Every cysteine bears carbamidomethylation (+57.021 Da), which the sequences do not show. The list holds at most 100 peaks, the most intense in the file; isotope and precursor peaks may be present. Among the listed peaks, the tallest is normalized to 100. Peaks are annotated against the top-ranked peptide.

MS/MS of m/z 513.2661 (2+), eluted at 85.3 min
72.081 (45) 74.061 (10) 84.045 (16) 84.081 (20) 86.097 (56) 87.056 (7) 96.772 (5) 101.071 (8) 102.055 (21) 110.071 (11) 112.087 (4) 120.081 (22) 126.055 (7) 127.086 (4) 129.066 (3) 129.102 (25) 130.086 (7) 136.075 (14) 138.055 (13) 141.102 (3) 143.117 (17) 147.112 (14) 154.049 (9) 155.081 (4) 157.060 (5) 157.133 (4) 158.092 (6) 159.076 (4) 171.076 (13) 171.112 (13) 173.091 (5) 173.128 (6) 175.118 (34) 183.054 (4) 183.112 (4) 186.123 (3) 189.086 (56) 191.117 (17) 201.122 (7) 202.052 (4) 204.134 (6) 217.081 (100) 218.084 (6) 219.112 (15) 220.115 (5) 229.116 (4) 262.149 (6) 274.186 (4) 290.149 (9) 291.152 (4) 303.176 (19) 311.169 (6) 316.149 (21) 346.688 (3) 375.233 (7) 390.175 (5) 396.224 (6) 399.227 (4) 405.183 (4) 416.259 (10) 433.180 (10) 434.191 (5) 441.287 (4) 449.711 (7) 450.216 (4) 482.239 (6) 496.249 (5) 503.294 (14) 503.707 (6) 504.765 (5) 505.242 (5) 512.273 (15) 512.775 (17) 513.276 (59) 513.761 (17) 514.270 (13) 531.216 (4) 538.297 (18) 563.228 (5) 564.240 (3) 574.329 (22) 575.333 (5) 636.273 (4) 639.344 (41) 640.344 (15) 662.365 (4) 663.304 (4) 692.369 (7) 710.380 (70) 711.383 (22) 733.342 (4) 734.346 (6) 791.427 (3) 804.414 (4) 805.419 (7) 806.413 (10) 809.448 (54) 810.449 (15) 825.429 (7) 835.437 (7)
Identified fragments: y1 +R 175.12, y2 +V 274.19, y3 +T 375.23, y4 +Y 538.30, y5 +T 639.34, y6 +A 710.38, y7 +V 809.45, b2 +SE 217.08, b3 +V 316.15, y1-NH3 158.09, y5-H2O²⁺ 311.17, y6-H2O 692.37, y6-H2O²⁺ 346.69, y7-H2O²⁺ 396.22, a2 189.09, int. VA-CO 143.12, int. AT-H2O 155.08, int. VA 171.11, int. AT 173.09, int. TV-CO 173.13, int. TV-H2O 183.11, int. TV 201.12, int. EV 229.12, Imm-V 72.08, Imm-T 74.06, Imm-E-H2O 84.05, Imm-E 102.06, Imm-R-NH3 112.09, Imm-Y 136.08, b2 isotope 218.08, y5 isotope 640.34, y6 isotope 711.38, y7 isotope 810.45
Candidate sequences:
1) SEVATYTVR (prob. 99%)
Modified residues: none
Chemical formula: C44H72N12O16
Monoisotopic mass: 1024.5189 Da
Mass error: -1.2 ppm
Backbone bonds with an ion: 7 of 8
Residues the ladder does not order: S1-E2

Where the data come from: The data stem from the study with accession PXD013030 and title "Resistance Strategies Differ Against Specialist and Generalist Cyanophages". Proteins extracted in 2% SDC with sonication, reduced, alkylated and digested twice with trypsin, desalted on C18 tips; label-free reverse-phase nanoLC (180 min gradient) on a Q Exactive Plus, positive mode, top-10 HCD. Conditions of this sample: organism: Synechococcus; treatment: cyanophage infection. The peptides come from proteins digested with trypsin. Fragmentation by HCD.